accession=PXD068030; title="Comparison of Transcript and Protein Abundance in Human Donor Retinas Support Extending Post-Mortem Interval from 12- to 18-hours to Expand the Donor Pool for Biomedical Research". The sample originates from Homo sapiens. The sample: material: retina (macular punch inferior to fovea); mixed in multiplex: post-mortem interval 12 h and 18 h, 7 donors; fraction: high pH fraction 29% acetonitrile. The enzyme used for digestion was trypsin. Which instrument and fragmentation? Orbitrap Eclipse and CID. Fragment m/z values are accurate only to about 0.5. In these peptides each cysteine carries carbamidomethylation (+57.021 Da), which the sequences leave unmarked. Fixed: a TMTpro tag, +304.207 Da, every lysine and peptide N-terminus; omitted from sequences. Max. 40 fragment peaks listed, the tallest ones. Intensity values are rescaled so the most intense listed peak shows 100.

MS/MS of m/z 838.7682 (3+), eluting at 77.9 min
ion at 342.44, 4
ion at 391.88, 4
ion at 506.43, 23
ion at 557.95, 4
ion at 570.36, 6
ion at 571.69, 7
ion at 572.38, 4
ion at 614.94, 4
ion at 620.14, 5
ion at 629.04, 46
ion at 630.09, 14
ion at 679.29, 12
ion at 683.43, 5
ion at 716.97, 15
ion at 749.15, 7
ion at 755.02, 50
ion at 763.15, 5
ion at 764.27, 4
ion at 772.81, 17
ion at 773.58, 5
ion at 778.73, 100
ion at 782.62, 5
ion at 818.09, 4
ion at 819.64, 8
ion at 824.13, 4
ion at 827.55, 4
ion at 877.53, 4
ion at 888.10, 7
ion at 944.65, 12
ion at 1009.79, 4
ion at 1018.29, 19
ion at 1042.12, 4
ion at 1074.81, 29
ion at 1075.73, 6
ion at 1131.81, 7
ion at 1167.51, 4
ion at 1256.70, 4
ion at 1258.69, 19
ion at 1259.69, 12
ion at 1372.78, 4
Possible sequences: {"QHIVNDMNPGNLHLFINAY": "almost certain, 99%"}
Chemical formula: C107[13C]7H173N29[15N]2O31S
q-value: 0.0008
From protein: Protein NDRG1 (NDRG1, Q92597)
Species: Homo sapiens
Neutral mass: 2513.283 Da
Assignments:
ion at 342.44, 4 <b3²⁺>
ion at 391.88, 4 <b4²⁺>
ion at 506.43, 23 <b6²⁺>
ion at 557.95, 4 <n/a>
ion at 570.36, 6 <b2>
ion at 571.69, 7 <n/a>
ion at 572.38, 4 <n/a>
ion at 614.94, 4 <n/a>
ion at 620.14, 5 <n/a>
ion at 629.04, 46 <b8²⁺>
ion at 630.09, 14 <n/a>
ion at 679.29, 12 <b15³⁺>
ion at 683.43, 5 <b3>
ion at 716.97, 15 <b16³⁺>
ion at 749.15, 7 <n/a>
ion at 755.02, 50 <b17³⁺>
ion at 763.15, 5 <b11²⁺>
ion at 764.27, 4 <n/a>
ion at 772.81, 17 <b18-H2O³⁺ or b18-NH3³⁺>
ion at 773.58, 5 <n/a>
ion at 778.73, 100 <b18³⁺>
ion at 782.62, 5 <b4>
ion at 818.09, 4 <n/a>
ion at 819.64, 8 <b12²⁺>
ion at 824.13, 4 <n/a>
ion at 827.55, 4 <n/a>
ion at 877.53, 4 <y7>
ion at 888.10, 7 <b13²⁺>
ion at 944.65, 12 <b14²⁺>
ion at 1009.79, 4 <n/a>
ion at 1018.29, 19 <b15²⁺>
ion at 1042.12, 4 <n/a>
ion at 1074.81, 29 <b16²⁺>
ion at 1075.73, 6 <n/a>
ion at 1131.81, 7 <b17²⁺>
ion at 1167.51, 4 <n/a>
ion at 1256.70, 4 <b8>
ion at 1258.69, 19 <y11>
ion at 1259.69, 12 <y11 isotope>
ion at 1372.78, 4 <y12>